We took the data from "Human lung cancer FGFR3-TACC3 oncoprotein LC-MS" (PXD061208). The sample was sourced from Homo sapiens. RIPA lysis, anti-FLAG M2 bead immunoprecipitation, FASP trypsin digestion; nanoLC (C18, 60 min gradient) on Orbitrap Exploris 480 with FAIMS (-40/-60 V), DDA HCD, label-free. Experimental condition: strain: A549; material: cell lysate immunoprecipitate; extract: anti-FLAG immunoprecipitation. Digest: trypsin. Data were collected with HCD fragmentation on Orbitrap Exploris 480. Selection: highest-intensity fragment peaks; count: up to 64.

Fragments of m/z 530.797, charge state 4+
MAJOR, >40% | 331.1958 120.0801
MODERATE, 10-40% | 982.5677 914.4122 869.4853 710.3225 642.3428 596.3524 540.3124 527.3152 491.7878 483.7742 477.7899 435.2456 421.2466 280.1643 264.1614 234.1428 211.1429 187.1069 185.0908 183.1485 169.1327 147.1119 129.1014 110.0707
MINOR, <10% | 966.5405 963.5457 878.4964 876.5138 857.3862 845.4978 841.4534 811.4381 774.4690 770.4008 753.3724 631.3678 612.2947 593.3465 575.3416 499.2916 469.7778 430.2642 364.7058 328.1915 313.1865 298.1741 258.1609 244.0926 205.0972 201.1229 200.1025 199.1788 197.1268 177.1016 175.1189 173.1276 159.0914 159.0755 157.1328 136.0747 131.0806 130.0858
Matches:
1. HVKDLYLIPLSAQDPVPSK (almost certain)
Modifications: none; Formula: C98H158N24O28; Calculated mass: 2119.1677 Da; Matched intensity: 63%; Bond coverage: 10 of 18; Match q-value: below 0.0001; Residues the ladder does not order: H1-L7, L10-A12
Assignments:
331.1958  y(3)
527.3152  y(5)
280.1643  PLS-H2O internal
982.5677  b(8)
147.1119  y(1)
491.7878  b(8)^2
129.1014  y(1)-H2O
869.4853  b(7)
183.1485  IP-CO internal
435.2456  b(7)^2
234.1428  y(2)
642.3428  y(6)
110.0707  imm. H
211.1429  IP internal
264.1614  y(5)^2
185.0908  PS internal
169.1327  PV-CO internal
540.3124  b(9)^2
136.0747  imm. Y
130.0858  y(1)-NH3
298.1741  PLS internal
173.1276  LS-CO internal
753.3724  y(7)-NH3
197.1268  PV internal
244.0926  QD internal
328.1915  b(8)^3
612.2947  PLSAQD internal
631.3678  b(11)-H2O^2
159.0755  SA internal
131.0806  SA-CO internal
201.1229  LS internal
200.1025  AQ internal
430.2642  y(4)
770.4008  y(7)
313.1865  y(3)-H2O